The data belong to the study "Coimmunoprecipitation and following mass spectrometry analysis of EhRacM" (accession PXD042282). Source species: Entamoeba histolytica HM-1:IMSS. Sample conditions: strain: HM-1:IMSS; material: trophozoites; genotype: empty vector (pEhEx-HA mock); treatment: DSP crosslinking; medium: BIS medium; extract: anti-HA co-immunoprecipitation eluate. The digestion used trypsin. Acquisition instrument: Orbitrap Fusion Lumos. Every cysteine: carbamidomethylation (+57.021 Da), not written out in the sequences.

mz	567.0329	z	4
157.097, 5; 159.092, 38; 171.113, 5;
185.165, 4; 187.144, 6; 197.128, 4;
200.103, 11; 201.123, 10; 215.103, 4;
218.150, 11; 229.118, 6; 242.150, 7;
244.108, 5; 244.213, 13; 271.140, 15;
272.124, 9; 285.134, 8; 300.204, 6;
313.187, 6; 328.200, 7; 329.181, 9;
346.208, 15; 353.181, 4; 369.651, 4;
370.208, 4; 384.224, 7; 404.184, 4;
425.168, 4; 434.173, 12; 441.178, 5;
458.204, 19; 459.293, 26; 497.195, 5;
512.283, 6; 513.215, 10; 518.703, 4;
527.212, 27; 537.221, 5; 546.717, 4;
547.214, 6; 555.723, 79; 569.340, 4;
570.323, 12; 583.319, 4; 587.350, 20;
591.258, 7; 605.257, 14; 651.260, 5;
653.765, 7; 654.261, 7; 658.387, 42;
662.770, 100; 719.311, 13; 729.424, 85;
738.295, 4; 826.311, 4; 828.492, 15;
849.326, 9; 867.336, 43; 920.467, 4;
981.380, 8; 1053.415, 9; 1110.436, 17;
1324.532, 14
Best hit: HFHDNSEWGVDLVAAQLQAK
Confidence: very high
Mods: none
Molecular formula: C101H149N29O31
Precursor mass error: +2.2 ppm
Matched intensity: 90%
Cleavages seen: 16 of 19
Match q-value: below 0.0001
Source protein: Nuclease domain containing protein (EHI_101240, C4M8B5)
Position in protein: 805-824
Precursor neutral mass: 2264.102 Da
Order taken from the database: H1-F2, H3-D4, A19-K20
Assigned peaks:
b11(2+): 662.770
y7: 729.424
b9(2+): 555.723
b7: 867.336
y6: 658.387
imm. W: 159.092
b8(2+): 527.212
y4: 459.293
y5: 587.350
internal-WGVD: 458.204
b9: 1110.436
y3: 346.208
internal-AAQ: 271.140
y8: 828.492
b10(2+): 605.257
b11: 1324.532
b12(2+): 719.311
b7(2+): 434.173
y5-17: 570.323
internal-AQ: 200.103
y2: 218.150
y2-17: 201.123
internal-GVD: 272.124
y3-17: 329.181
b7-18: 849.326
b8: 1053.415
b2: 285.134
internal-AAQL: 384.224
b11-17(2+): 654.261
b11-18(2+): 653.765
y3-18: 328.200
internal-QL: 242.150
internal-DL: 229.118
internal-AQL: 313.187
b9-17(2+): 547.214
internal-GV: 157.097
b4: 537.221
internal-WG: 244.108
b5: 651.260
internal-VA: 171.113
internal-VD: 215.103
b9-18(2+): 546.717
y11-18(2+): 569.340
b7-18(2+): 425.168
b6: 738.295
internal-QLQ: 370.208
b3-18: 404.184
b6(2+): 369.651
b8-17(2+): 518.703